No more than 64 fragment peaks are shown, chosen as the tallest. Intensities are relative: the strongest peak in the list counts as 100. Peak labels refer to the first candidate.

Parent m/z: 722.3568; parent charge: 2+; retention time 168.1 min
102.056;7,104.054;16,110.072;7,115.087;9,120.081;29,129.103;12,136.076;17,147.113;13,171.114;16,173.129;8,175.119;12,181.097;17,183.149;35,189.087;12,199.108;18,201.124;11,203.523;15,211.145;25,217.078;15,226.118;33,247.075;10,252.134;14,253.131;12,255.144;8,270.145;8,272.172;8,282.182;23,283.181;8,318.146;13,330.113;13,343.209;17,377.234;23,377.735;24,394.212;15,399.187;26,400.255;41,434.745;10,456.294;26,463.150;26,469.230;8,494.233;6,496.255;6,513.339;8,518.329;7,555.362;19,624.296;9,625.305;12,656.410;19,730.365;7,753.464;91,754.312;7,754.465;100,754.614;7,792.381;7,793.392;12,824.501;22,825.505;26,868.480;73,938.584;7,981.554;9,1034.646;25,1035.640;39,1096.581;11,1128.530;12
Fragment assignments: [(147.113, "y1"), (400.255, "y4"), (513.339, "y5"), (868.480, "y8"), (434.745, "y8(2+)"), (981.554, "y9"), (1096.581, "y10"), (217.078, "b2"), (463.150, "b4"), (129.103, "y1-H2O"), (330.113, "b3-H2O"), (189.087, "a2"), (469.230, "int(LPEE)"), (102.056, "immonium E"), (104.054, "immonium M")]
Possible peptides:
1) DTMDLPEELPGVK	0.99
Elemental formula: C62H102N14O23S | Calculated monoisotopic mass: 1442.6963 Da | Explained intensity: 23% | Backbone bonds with an ion: 7 of 12 | Protein: Methylmalonyl-CoA mutase, mitochondrial (MMUT, P22033) | Location: 77-89 | Species: Homo sapiens | Precursor neutral mass: 1442.699 Da

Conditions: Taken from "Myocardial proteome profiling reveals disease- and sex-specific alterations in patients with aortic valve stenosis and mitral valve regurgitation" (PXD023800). The sample material stems from Homo sapiens. Left ventricular myocardial biopsies from patients with aortic valve stenosis, mitral valve regurgitation and healthy donor hearts were profiled by label-free proteomics to find disease- and sex-specific protein changes. Individual samples were measured on an Orbitrap Fusion, and a pooled reference peptide mix from all groups was measured on a Q Exactive HF-X. Recorded for this sample: run type: pooled QC; method: Q Exactive HF-X, label-free data-dependent acquisition, unfractionated. Cleavage enzyme: trypsin. Fragmentation: HCD.